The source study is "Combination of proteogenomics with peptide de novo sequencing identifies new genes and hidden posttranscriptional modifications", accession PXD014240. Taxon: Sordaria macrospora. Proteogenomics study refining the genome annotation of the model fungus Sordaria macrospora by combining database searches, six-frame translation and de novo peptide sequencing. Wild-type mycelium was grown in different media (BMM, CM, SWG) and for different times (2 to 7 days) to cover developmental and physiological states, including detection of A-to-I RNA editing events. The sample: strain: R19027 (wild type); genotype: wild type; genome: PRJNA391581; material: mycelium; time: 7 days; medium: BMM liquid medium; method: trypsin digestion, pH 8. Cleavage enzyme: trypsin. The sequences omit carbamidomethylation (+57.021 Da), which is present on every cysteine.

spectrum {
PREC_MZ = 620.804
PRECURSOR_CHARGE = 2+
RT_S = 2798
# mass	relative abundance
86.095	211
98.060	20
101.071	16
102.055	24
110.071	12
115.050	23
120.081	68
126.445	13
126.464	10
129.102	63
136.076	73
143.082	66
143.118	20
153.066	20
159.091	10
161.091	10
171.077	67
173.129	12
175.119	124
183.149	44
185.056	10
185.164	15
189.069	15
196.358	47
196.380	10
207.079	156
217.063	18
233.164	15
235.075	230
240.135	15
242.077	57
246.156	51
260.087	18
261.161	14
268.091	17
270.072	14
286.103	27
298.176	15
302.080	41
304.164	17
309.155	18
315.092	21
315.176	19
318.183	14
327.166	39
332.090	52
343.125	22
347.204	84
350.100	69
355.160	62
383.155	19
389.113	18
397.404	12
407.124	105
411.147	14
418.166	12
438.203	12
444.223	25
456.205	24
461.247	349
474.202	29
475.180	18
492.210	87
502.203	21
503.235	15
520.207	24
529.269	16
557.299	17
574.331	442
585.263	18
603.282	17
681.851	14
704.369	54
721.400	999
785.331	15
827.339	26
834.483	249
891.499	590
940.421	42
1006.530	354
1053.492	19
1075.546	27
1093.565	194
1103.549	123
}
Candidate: M[Oxidation]SDGLFLNTAR
Confidence in the match: 99%
Modified residues: oxidation on M1
Calculated monoisotopic mass: 1239.5918 Da
Backbone bonds with an ion: 10 of 10
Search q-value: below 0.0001
Source protein: Isocitrate dehydrogenase [NAD] subunit 2, mitochondrial (SMACR_00855, A0A8S9A8N9)
Position in protein: 222-232
Species: Sordaria macrospora
Observed mass: 1239.593 Da
Order taken from the database: none
Assigned peaks: 86.10 -> immonium L/I, 120.08 -> immonium F, 171.08 -> b2-CH4SO+, 175.12 -> y1+, 207.08 -> a2+, 217.06 -> b2-H2O+, 233.16 -> int. LF-CO, 235.08 -> b2+, 242.08 -> int. SDG-H2O, 246.16 -> y2+, 260.09 -> int. SDG, 261.16 -> int. LF, 286.10 -> b3-CH4SO+, 318.18 -> int. GLF, 332.09 -> b3-H2O+, 343.13 -> b4-CH4SO+, 347.20 -> y3+, 350.10 -> b3+, 389.11 -> b4-H2O+, 407.12 -> b4+, 444.22 -> y4-NH3+, 461.25 -> y4+, 492.21 -> a5+, 520.21 -> b5+, 557.30 -> y5-NH3+, 574.33 -> y5+, 704.37 -> y6-NH3+, 721.40 -> y6+, 834.48 -> y7+, 891.50 -> y8+, 1006.53 -> y9+, 1075.55 -> y10-H2O+, 1093.57 -> y10+